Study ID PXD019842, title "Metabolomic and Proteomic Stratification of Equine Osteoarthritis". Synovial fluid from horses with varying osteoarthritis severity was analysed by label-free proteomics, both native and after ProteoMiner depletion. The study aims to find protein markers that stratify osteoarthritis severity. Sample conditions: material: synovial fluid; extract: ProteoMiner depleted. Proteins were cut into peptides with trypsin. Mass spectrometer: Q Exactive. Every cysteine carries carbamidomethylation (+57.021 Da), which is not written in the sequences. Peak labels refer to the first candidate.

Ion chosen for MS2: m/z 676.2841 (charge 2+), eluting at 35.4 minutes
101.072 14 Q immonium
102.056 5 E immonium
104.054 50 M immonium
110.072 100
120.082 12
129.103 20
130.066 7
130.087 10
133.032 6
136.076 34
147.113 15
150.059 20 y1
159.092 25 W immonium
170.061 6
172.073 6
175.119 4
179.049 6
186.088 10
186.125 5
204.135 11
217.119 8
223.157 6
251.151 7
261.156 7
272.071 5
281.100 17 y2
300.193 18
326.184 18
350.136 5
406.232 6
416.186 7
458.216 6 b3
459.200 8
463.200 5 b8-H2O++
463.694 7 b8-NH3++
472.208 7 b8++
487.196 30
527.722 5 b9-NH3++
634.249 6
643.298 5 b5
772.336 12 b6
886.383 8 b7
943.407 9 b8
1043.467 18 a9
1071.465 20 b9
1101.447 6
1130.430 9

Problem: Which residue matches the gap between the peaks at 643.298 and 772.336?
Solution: The two peaks differ by 129.038; this matches glutamate (E), residue mass 129.043.

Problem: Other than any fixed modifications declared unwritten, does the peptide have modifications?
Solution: No, none to report.

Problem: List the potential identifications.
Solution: WDRQGENGQMM
Assignment confidence: 0.99

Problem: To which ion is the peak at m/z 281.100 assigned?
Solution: m/z 281.100 corresponds to y2, i.e. the last 2 residues (MM), charge 1+.

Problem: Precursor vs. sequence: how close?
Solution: Calc. m/z 676.2795, error +6.8 ppm.

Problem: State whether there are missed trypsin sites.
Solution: Missed cleavage count: 1; located after R3.

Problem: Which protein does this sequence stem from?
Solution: Fibronectin (FN1, Q28377), residues 2355 to 2365.